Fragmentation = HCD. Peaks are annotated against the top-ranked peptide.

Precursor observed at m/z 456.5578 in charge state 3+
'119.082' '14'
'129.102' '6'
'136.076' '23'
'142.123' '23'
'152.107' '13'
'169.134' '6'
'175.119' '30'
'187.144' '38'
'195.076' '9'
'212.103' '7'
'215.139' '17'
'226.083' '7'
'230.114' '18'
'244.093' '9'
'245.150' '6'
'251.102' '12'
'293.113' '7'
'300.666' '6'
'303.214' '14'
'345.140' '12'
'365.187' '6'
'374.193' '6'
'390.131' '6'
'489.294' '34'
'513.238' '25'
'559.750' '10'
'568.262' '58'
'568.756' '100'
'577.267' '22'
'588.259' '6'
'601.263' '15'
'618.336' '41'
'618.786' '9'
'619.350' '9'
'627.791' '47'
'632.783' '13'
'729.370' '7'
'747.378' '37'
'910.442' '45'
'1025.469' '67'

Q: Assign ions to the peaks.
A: y1 (175.12); y2 (303.21); y3 (489.29); y3^2+ (245.15); y4 (618.34); y5 (747.38); y5^2+ (374.19); y6 (910.44); y7 (1025.47); y7^2+ (513.24); y8^2+ (577.27); y9^2+ (627.79); b2 (215.14); y4-H2O^2+ (300.67); y5-H2O (729.37); y5-H2O^2+ (365.19); y8-H2O^2+ (568.26); y8-NH3^2+ (568.76); y9-H2O^2+ (618.79); a2 (187.14); internal-TQ-H2O (212.10); internal-TQ (230.11); internal-QD (244.09); internal-YE (293.11); internal-TQD (345.14); imm. Y (136.08)

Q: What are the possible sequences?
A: LTQDYEEWKR - firm, 99%

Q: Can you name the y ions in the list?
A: y1, y2, y3, y4, y5, y6, y7, y8 and y9.